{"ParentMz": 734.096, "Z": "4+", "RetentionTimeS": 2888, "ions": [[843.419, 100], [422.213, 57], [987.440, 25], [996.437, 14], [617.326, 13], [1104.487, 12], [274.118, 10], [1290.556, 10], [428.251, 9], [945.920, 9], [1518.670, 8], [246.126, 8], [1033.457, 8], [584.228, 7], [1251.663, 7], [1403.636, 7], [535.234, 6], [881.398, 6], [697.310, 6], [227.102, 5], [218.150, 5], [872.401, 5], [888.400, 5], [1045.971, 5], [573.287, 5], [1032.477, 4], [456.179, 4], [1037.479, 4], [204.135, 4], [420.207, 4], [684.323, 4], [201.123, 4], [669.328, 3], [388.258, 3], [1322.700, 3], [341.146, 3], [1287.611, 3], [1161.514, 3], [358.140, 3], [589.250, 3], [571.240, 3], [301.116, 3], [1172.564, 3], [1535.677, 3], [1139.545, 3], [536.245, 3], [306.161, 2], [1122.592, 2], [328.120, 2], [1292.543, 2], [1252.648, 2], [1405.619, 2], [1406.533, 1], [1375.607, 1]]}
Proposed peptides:
1. GSSNTSDRDLAGELDKDETVPENDQIK: 99%
Modifications: none | Elemental formula: C118H193N35O52 | Backbone bonds with an ion: 13 of 26 | Protein: A-kinase anchor protein 1, mitochondrial (Akap1, O08715) | Residues: 281-307 | Organism: Mus musculus
Interpreted peaks:
201.123 → internal TV
227.102 → internal PE
328.120 → b4-H2O
341.146 → internal PEN
388.258 → y3
422.213 → y7++
584.228 → internal PENDQ
617.326 → y5
697.310 → internal PENDQI
843.419 → y7
872.401 → b17-H2O++
881.398 → b17++
945.920 → b18++
987.440 → b19-H2O++
996.437 → b19++
1033.457 → b10
1037.479 → b20-NH3++
1045.971 → b20++
1104.487 → b11
1161.514 → b12
1172.564 → y10
1287.611 → y11
1290.556 → b13
1403.636 → b14
1518.670 → b15

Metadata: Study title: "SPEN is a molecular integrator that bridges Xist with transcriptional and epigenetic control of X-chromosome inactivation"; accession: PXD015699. The sample material stems from Mus musculus. Experimental condition: material: nuclear extract; extract: GFP-trap immunoprecipitate. Proteolytic enzyme: trypsin. Instrument and fragmentation method: Q Exactive HF-X, HCD.